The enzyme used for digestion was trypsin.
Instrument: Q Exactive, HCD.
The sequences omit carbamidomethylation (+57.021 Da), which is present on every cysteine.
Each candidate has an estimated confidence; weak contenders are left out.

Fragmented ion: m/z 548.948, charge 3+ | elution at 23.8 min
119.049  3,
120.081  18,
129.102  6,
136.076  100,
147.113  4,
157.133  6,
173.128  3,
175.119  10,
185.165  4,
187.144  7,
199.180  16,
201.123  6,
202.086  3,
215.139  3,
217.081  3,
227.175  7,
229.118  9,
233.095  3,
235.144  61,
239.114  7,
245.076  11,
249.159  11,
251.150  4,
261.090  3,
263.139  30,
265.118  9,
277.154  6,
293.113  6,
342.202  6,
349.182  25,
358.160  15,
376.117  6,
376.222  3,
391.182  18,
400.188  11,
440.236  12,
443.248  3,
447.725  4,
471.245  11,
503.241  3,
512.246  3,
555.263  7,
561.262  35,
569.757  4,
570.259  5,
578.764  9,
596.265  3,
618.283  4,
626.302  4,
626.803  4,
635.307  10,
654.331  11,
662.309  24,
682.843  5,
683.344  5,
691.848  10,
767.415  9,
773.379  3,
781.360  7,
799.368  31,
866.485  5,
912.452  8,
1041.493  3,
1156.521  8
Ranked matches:
1. VYLIDEIHTPDSSR (99%)
PTMs: none | Formula: C72H113N19O25 | Calculated mass: 1643.8155 Da | Intensity explained: 80% | Bonds covered: 11 of 13 | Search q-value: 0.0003 | Observed mass: 1643.822 Da
Matched peaks:
- immonium Y, 136.076
- y1, 175.119
- int. LI-CO, 199.180
- int. ID-CO, 201.123
- int. DE-CO, 217.081
- int. LI, 227.175
- int. ID, 229.118
- a2, 235.144
- int. HT, 239.114
- int. DE, 245.076
- int. YL-CO, 249.159
- int. IH, 251.150
- b2, 263.139
- int. YL, 277.154
- int. LID, 342.202
- y3, 349.182
- int. IDE, 358.160
- b3, 376.222
- y7-H2O²⁺, 391.182
- y7²⁺, 400.188
- y8-H2O²⁺, 447.725
- int. LIDE, 471.245
- y9-H2O²⁺, 512.246
- y5, 561.262
- y10-H2O²⁺, 569.757
- y10-H2O²⁺+i, 570.259
- y10²⁺, 578.764
- y11-H2O²⁺, 626.302
- y11-H2O²⁺+i, 626.803
- y11²⁺, 635.307
- y6, 662.309
- y12-H2O²⁺, 682.843
- y12-H2O²⁺+i, 683.344
- y12²⁺, 691.848
- y13²⁺, 773.379
- y7-H2O, 781.360
- y7, 799.368
- y8, 912.452
- y9, 1041.493
- y10, 1156.521
Probable second peptide in the scan: YEMEDIVIVDGHAR, charge 3, m/z 549.60; its peaks: b2 293.113, y4 440.236, y5 555.263, y6 654.331, y7 767.415, y8 866.485